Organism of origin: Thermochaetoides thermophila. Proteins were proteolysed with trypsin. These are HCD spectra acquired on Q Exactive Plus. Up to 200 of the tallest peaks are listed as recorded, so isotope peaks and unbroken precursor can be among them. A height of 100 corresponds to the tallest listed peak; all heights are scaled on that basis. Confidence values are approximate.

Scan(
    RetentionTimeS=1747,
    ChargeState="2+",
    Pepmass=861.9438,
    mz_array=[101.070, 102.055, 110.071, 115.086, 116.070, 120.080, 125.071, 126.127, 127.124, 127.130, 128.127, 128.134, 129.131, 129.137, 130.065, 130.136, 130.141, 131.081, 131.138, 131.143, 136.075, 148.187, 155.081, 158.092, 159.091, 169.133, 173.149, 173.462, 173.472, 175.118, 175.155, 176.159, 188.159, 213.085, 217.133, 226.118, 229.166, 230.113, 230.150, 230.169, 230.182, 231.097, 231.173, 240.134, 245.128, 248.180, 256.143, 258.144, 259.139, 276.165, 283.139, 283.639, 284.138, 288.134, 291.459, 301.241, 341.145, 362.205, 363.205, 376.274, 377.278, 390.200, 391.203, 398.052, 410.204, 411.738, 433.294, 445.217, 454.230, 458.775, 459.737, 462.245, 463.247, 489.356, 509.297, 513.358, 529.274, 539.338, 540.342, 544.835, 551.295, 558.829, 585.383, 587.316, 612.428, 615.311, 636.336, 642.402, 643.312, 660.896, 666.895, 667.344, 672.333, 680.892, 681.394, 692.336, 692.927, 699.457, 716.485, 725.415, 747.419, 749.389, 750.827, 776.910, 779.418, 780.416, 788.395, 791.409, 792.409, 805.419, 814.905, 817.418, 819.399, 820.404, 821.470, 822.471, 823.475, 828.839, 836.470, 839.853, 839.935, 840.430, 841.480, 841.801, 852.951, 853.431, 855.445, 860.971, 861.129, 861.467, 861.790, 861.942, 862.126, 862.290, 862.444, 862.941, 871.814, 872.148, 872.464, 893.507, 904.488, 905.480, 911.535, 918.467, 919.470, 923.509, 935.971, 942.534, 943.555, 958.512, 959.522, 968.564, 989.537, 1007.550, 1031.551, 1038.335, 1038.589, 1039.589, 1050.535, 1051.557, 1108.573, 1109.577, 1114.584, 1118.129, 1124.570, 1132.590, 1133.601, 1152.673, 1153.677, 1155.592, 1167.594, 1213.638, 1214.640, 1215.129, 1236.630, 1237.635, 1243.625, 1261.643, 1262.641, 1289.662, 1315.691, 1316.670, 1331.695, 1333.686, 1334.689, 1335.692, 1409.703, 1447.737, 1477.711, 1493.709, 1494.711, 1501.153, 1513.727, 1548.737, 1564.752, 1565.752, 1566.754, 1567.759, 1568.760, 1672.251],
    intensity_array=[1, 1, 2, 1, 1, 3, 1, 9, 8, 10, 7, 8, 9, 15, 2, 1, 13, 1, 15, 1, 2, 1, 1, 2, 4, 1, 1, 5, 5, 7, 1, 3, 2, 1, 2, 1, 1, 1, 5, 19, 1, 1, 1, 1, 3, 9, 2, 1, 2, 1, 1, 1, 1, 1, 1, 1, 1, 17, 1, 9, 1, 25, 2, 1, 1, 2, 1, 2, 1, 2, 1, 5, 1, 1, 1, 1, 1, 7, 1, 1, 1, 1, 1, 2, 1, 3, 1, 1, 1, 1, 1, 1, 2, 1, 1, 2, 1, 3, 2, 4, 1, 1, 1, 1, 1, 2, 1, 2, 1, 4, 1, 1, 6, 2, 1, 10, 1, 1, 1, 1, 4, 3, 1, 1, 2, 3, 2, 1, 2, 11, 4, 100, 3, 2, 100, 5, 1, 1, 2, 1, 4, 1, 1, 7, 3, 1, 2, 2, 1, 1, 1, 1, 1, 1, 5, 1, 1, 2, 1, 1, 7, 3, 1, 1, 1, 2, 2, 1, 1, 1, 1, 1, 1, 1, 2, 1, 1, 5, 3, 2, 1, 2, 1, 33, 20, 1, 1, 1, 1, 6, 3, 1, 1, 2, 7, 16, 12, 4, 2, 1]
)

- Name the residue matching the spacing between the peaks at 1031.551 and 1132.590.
  gap=101.039; residue=threonine (T); residue mass=101.048

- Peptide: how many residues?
  It has 12 residues.

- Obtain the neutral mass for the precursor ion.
  The neutral mass is 1721.873 Da, from (m/z − 1.00728) × 2.

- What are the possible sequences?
  [+229.1629]-C[+57.0215]PQGFVLTEWTR (prob. 99%)

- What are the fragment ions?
  Imm-Q 101.070, Imm-E 102.055, Imm-F 120.080, reporter 126.127, reporter 127.124, reporter 127.130, reporter 128.127, reporter 128.134, reporter 129.131, reporter 129.137, reporter 130.136, reporter 130.141, reporter 131.138, reporter 131.143, y1-NH3 158.092, Imm-W 159.091, y1 175.118, int. TE-H2O 213.085, int. PQ 226.118, cleaved tag 230.169, int. TE 231.097, cleaved tag isotope 231.173, y2-NH3 259.139, y2 276.165, int. PQG 283.139, int. WT 288.134, a1 362.205, a1 isotope 363.205, b1 390.200, b1 isotope 391.203, y3-NH3 445.217, y3 462.245, y3 isotope 463.247, int. PQGFV 529.274, a3 587.316, b3 615.311, y11++ 667.344, b4 672.333, y5 692.336, y6-NH3 788.395, a5 791.409, a5 isotope 792.409, y6 805.419, b5 819.399, b5 isotope 820.404, prec-NH3++ 853.431, prec++ 861.942, prec++ isotope 862.444, prec++ 2nd isotope 862.941, y7 904.488, b6 918.467, b6 isotope 919.470, b7 1031.551, y8 1051.557, y9 1108.573, y9 isotope 1109.577, b8-H2O 1114.584, b8 1132.590, b8 isotope 1133.601, y10 1236.630, y10 isotope 1237.635, b9-H2O 1243.625, b9 1261.643, b9 isotope 1262.641, y11-NH3 1316.670, y11 1333.686, y11 isotope 1334.689, y11 2nd isotope 1335.692

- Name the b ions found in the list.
  b1, b3, b4, b5, b6, b7, b8 and b9.

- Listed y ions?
  y1, y2, y3, y5, y6, y7, y8, y9, y10 and y11.

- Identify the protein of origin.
  Urea transport protein (CTHT_0011960, G0S112, Chaetomium thermophilum), residues 136 to 147.

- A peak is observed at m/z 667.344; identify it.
  Ion: y11++. m/z: 667.344. Corresponds to the last 11 residues (PQGFVLTEWTR), charge 2+.